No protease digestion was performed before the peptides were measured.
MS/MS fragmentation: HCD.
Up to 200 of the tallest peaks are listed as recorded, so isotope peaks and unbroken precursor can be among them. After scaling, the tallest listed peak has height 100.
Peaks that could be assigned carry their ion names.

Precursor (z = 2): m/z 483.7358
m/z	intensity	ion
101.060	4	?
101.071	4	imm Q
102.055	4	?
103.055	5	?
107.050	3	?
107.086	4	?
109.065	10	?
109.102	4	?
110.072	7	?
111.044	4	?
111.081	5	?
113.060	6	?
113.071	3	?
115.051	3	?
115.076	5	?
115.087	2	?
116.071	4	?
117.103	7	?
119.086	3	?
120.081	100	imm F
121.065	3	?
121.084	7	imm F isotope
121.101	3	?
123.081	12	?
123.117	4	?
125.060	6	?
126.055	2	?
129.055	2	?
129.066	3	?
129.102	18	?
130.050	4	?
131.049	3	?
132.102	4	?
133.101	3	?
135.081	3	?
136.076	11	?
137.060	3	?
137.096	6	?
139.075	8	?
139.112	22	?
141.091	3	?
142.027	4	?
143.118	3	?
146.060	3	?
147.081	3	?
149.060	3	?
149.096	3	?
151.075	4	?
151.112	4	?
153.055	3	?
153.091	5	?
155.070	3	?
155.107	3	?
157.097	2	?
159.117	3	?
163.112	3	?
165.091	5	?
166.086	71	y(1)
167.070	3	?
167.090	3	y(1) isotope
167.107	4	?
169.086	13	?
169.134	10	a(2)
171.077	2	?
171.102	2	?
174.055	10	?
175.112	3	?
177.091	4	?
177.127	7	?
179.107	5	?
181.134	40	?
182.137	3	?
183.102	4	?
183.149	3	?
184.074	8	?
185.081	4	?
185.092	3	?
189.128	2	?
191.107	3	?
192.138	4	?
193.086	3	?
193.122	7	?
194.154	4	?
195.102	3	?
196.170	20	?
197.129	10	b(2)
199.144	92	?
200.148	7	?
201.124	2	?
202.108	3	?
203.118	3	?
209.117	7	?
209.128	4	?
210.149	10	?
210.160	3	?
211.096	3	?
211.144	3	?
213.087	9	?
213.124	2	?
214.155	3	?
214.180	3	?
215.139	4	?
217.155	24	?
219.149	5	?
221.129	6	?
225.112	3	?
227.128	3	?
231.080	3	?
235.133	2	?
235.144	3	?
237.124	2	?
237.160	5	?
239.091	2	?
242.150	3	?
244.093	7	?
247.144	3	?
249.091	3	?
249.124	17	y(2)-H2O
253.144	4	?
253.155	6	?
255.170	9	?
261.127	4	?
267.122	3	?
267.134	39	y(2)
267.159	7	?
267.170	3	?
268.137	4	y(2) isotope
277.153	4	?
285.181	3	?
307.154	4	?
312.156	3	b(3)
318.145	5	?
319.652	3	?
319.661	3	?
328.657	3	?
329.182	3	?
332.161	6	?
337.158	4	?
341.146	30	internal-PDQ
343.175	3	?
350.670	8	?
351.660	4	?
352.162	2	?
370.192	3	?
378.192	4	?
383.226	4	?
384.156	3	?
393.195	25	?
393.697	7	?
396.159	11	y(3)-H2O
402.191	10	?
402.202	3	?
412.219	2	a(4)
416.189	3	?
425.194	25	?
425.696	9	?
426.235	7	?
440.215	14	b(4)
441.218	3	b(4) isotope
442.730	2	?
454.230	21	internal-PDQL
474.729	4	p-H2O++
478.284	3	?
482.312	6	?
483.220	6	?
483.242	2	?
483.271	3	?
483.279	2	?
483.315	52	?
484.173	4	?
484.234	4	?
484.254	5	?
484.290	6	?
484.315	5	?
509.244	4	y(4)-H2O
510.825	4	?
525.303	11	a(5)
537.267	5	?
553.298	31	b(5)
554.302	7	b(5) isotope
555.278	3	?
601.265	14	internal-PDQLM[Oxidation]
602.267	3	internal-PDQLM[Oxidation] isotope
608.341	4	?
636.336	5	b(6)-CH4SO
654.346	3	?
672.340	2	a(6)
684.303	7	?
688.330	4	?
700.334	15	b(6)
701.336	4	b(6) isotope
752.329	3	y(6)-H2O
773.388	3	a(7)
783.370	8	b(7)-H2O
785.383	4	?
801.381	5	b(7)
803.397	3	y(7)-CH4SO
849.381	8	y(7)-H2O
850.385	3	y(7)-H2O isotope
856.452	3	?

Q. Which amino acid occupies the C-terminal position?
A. Phenylalanine (F)

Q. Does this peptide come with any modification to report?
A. Yes, this peptide carries oxidation on M6.

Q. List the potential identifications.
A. VPDQLM[Oxidation]TF [confident]

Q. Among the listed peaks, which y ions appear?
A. y1 and y2.

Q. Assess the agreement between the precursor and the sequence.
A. Using the theoretical m/z of 483.7337, one obtains an error of +4.4 ppm.